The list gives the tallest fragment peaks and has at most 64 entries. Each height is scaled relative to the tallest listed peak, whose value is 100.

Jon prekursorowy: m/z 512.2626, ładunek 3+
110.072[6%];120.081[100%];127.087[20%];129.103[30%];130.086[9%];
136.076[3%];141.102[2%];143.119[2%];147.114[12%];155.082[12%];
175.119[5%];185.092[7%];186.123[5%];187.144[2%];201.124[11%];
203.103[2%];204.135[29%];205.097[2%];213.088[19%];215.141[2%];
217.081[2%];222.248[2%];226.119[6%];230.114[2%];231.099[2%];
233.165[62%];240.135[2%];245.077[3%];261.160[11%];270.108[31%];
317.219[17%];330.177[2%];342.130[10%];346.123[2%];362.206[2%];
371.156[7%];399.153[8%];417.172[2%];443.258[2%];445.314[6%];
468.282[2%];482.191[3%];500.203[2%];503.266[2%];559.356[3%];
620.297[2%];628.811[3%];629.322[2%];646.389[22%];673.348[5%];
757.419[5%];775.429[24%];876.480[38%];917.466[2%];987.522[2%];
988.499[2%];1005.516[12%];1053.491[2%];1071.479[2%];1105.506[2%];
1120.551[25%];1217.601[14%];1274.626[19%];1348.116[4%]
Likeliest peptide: LFGPDETESNKLGK - confident, 99%
Chemical formula: C67H107N17O24
Monoisotopic mass: 1533.7675 Da
Matched intensity: 87%
Backbone bonds with an ion: 12 of 13
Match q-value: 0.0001
Source protein: Phosphoketolase (BJF96_g5862, A0A2J8DGH6)
Protein positions: 439-452
Precursor neutral mass: 1533.766 Da
Peak assignments:
110.072[6%] = n/a;120.081[100%] = imm. F;127.087[20%] = int GP-CO;129.103[30%] = y1-H2O;130.086[9%] = y1-NH3;
136.076[3%] = n/a;141.102[2%] = n/a;143.119[2%] = n/a;147.114[12%] = y1;155.082[12%] = int GP;
175.119[5%] = n/a;185.092[7%] = int PD-CO;186.123[5%] = y2-H2O;187.144[2%] = n/a;201.124[11%] = n/a;
203.103[2%] = int ET-CO;204.135[29%] = y2;205.097[2%] = int FG;213.088[19%] = int PD;215.141[2%] = n/a;
217.081[2%] = int ES;222.248[2%] = n/a;226.119[6%] = n/a;230.114[2%] = n/a;231.099[2%] = int ET;
233.165[62%] = a2;240.135[2%] = n/a;245.077[3%] = int DE;261.160[11%] = b2;270.108[31%] = int GPD;
317.219[17%] = y3;330.177[2%] = int SNK;342.130[10%] = int PDE;346.123[2%] = int DET;362.206[2%] = n/a;
371.156[7%] = n/a;399.153[8%] = int GPDE;417.172[2%] = n/a;443.258[2%] = int SNKL;445.314[6%] = y4;
468.282[2%] = n/a;482.191[3%] = n/a;500.203[2%] = n/a;503.266[2%] = y9^2+;559.356[3%] = y5;
620.297[2%] = n/a;628.811[3%] = y12-H2O^2+;629.322[2%] = n/a;646.389[22%] = y6;673.348[5%] = n/a;
757.419[5%] = y7-H2O;775.429[24%] = y7;876.480[38%] = y8;917.466[2%] = n/a;987.522[2%] = n/a;
988.499[2%] = y9-NH3;1005.516[12%] = y9;1053.491[2%] = n/a;1071.479[2%] = n/a;1105.506[2%] = n/a;
1120.551[25%] = y10;1217.601[14%] = y11;1274.626[19%] = y12;1348.116[4%] = n/a

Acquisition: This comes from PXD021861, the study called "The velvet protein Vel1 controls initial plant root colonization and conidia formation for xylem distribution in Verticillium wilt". The biological material was derived from Verticillium dahliae JR2. The sample: strain: JR2; material: mycelium; medium: potato dextrose medium; time: 72 h growth; extract: GFP-Trap affinity pull-down. Protein digestion was performed with trypsin. These spectra were measured on Q Exactive HF. Where isotope peaks gave a fragment's charge, it was converted to its singly charged m/z.